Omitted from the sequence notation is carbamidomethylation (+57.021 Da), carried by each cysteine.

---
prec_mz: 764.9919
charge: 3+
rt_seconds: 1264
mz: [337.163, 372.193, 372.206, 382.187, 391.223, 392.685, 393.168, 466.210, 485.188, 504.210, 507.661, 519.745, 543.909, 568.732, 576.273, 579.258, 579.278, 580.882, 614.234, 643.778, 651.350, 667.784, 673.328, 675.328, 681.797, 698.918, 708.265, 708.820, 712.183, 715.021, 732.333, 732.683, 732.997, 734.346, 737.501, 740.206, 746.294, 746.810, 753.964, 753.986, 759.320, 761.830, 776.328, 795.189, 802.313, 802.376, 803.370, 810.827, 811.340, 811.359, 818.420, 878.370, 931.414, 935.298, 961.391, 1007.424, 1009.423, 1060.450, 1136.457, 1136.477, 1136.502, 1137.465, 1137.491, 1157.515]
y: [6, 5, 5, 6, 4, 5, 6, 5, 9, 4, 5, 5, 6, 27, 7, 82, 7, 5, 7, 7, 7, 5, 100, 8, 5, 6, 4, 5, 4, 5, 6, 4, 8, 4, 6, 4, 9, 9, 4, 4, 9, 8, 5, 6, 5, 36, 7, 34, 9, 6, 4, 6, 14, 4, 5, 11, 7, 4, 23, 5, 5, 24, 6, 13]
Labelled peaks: y7^2 337.163, b3 372.193, y8-18^2 392.685, y8-17^2 393.168, y9^2 466.210, int. EEEP 485.188, b8^2 504.210, b9-98^2 519.745, b9^2 568.732, y6 576.273, y11^2 579.258, y12^2 643.778, b6-98 651.350, y7 673.328, parent-98^3 732.333, b12^2 746.294, parent-17^3 759.320, b13-98^2 761.830, b13-17^2 802.313, y8 802.376, b13^2 810.827, b7 878.370, y9 931.414, y17^2 961.391, b8 1007.424, b18^2 1009.423, y10 1060.450, b9 1136.457, b9 M+1 1137.465, y11 1157.515
Plausible peptides:
1) SQRPS[Phospho]LEEEPEEEPGEGGTR (medium)
2) S[Phospho]QRPSLEEEPEEEPGEGGTR (very low)
From protein: Protein phosphatase 1 regulatory subunit 3E (PPP1R3E, Q9H7J1) | Protein's organism: Homo sapiens | Measured neutral mass: 2291.954 Da

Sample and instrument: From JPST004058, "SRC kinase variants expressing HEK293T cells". Taxon: Homo sapiens. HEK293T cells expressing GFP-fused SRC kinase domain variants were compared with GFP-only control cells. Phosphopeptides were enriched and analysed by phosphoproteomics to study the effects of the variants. Conditions of this sample: strain: HEK293T; material: cell lysate; extract: TiO2 phosphopeptide enrichment. Proteins were digested with trypsin.